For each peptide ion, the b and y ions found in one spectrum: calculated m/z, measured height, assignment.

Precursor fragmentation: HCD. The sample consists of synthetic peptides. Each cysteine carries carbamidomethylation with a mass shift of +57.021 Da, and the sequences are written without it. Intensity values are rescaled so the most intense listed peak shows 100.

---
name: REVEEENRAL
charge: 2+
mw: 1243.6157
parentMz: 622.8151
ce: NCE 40
mz: [132.1019,286.1510,385.2194,473.2831,514.2620,521.7493,602.3256,643.3046,731.3682,772.3472,860.4108,886.3901,959.4792,1088.5219]
I: [24,33,40,79,70,83,46,100,37,74,37,64,73,44]
annotation: ["y1+","b2+","b3+","y4+","b4+","b8++","y5+","b5+","y6+","b6+","y7+","b7+","y8+","y9+"]

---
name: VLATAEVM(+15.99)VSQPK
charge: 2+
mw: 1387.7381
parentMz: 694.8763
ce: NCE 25
mz: [213.1598,244.1656,284.1969,372.2242,385.2445,456.2816,459.2562,553.2816,558.3246,585.3243,588.8001,645.3421,684.3926,705.3600,804.4284,930.4965,933.4710,1004.5081,1105.5558,1145.5870,1176.5929]
I: [69,77,31,23,15,8,31,15,23,15,23,8,8,38,38,8,69,62,62,15,100]
annotation: ["b2+","y2+","b3+","y3+","b4+","b5+","y4+","y10++","y5+","b6+","y11++","y12++","b7+","y6+","y7+","b9+","y8+","y9+","y10+","b11+","y11+"]

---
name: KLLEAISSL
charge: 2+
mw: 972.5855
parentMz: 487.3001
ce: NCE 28
mz: [132.1019,219.1339,242.1863,278.1787,306.1660,334.7207,355.2704,378.2367,419.2500,484.3130,490.2871,555.3501,668.4341,755.4662,842.4982]
I: [75,100,4,2,35,4,12,5,4,15,2,68,96,54,50]
annotation: ["y1+","y2+","b2+","b5++","y3+","b6++","b3+","b7++","y4+","b4+","y5+","b5+","b6+","b7+","b8+"]

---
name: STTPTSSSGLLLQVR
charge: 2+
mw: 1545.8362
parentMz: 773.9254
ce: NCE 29
mz: [175.1190,189.0870,274.1874,387.1874,402.2459,515.3300,580.8353,628.4141,629.3617,679.8856,741.4981,798.5196,885.5516,972.5837,1059.6157,1160.6633,1257.7162,1358.7638]
I: [5,3,5,1,12,14,1,14,100,25,5,17,21,21,28,13,37,2]
annotation: ["y1+","b2+","y2+","b4+","y3+","y4+","y11++","y5+","y12++","y13++","y6+","y7+","y8+","y9+","y10+","y11+","y12+","y13+"]

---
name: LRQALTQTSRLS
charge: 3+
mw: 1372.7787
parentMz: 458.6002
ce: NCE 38
mz: [106.0499,199.6292,219.1339,235.1477,270.1924,282.1610,342.2136,346.1903,375.2350,398.2510,462.2671,469.2881,500.2827,563.3148,578.3333,582.3722,683.4199,691.3734,792.4210,811.4785]
I: [30,8,5,7,17,1,10,1,11,41,39,100,4,77,24,45,14,28,14,4]
annotation: ["y1+","b3++","y2+","b4++","b2+","y5++","b6++","y6++","y3+","b3+","y4+","b4+","b9++","y5+","b10++","b5+","b6+","y6+","y7+","b7+"]

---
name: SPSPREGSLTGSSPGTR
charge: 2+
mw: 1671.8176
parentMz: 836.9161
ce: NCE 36
mz: [175.1190,185.0921,430.2408,661.3264,701.3577,744.8737,762.3741,793.4001,1019.5116,1148.5542,1156.5593,1243.5913]
I: [80,60,80,40,80,20,60,20,100,40,40,80]
annotation: ["y1+","b2+","y4+","y7+","y14++","y15++","y8+","y16++","y11+","y12+","b12+","b13+"]

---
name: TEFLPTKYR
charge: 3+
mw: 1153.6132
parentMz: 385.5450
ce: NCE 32
mz: [175.1190,231.0975,284.1661,332.6925,338.1823,378.1660,389.2345,466.2773,567.3250,664.3777,777.4617]
I: [10,10,2,65,11,2,6,16,31,100,6]
annotation: ["y1+","b2+","y4++","y5++","y2+","b3+","y6++","y3+","y4+","y5+","y6+"]

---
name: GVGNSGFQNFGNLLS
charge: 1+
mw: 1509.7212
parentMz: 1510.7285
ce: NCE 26
mz: [328.1616,619.2834,650.3508,747.3420,764.3937,861.3849,892.4523,1008.4534,1039.5208,1065.4749,1096.5422,1179.5178,1183.5742,1292.6018,1297.6172,1354.6385,1405.6859]
I: [3,8,11,46,32,58,36,76,11,22,12,43,17,100,7,47,74]
annotation: ["b4+","b7+","y6+","b8+","y7+","b9+","y8+","b10+","y9+","b11+","y10+","b12+","y11+","b13+","y12+","y13+","b14+"]

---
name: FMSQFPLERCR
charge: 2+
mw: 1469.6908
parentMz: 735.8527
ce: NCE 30
mz: [175.1190,279.1162,335.1496,415.7187,489.2529,491.2507,494.2068,596.7982,662.3185,830.4301,1296.5864]
I: [100,66,15,60,45,47,26,66,19,79,19]
annotation: ["y1+","b2+","y2+","y6++","y7++","y3+","b4+","y9++","y10++","y6+","b10+"]

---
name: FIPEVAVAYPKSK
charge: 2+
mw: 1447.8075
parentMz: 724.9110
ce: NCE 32
mz: [147.1128,234.1448,261.1598,362.2398,396.7343,459.2926,487.2551,546.3084,586.3235,594.8348,622.3559,657.3607,693.3930,792.4614,863.4985,962.5670,1091.6095,1188.6624]
I: [7,11,13,4,3,57,3,3,3,100,22,3,55,33,54,47,14,60]
annotation: ["y1+","y2+","b2+","y3+","y7++","y4+","b4+","y10++","b5+","y11++","y5+","b6+","y6+","y7+","y8+","y9+","y10+","y11+"]

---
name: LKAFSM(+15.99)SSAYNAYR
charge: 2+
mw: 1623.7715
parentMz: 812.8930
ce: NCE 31
mz: [175.1190,242.1863,313.2234,338.1823,409.2194,460.2918,523.2623,539.7347,547.3239,583.2507,656.7850,686.3256,692.3035,694.3593,756.3510,757.3628,781.3913,844.3948,868.4233,931.4268,1078.4623,1102.5238,1165.4943,1216.5667,1287.6038,1312.5626,1383.5997,1450.6671]
I: [26,92,59,14,14,20,21,2,8,8,2,29,7,6,72,33,100,49,3,84,31,33,79,3,2,59,97,2]
annotation: ["y1+","b2+","b3+","y2+","y3+","b4+","y4+","y9++","b5+","y10++","y11++","y5+","y12++","b6+","y13++","y6+","b7+","y7+","b8+","y8+","y9+","b10+","y10+","b11+","b12+","y11+","y12+","b13+"]

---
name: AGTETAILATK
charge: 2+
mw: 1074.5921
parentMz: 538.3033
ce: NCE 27
mz: [129.0659,147.1128,230.1135,248.1605,319.1976,359.1561,432.2816,460.2038,474.2740,502.7848,531.2409,545.3657,616.4028,644.3250,717.4505,757.4091,846.4931,947.5408,1004.5623]
I: [10,10,23,23,30,8,33,5,16,2,5,30,48,3,100,2,36,8,8]
annotation: ["b2+","y1+","b3+","y2+","y3+","b4+","y4+","b5+","y9++","y10++","b6+","y5+","y6+","b7+","y7+","b8+","y8+","y9+","y10+"]

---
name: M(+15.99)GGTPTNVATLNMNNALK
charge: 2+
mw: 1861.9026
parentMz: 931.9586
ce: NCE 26
mz: [147.1128,205.0641,260.1969,262.0856,363.1333,559.3198,675.2767,690.3604,750.8956,774.3451,801.4194,804.4033,845.3822,917.4873,1018.5350,1059.5139,1089.5721,1188.6405,1302.6835,1500.7839]
I: [6,18,6,12,59,12,6,12,88,29,12,41,12,29,53,6,100,24,18,71]
annotation: ["y1+","b2+","y2+","b3+","b4+","y5+","b7+","y6+","y14++","b8+","y15++","y7+","b9+","y8+","y9+","b11+","y10+","y11+","y12+","y14+"]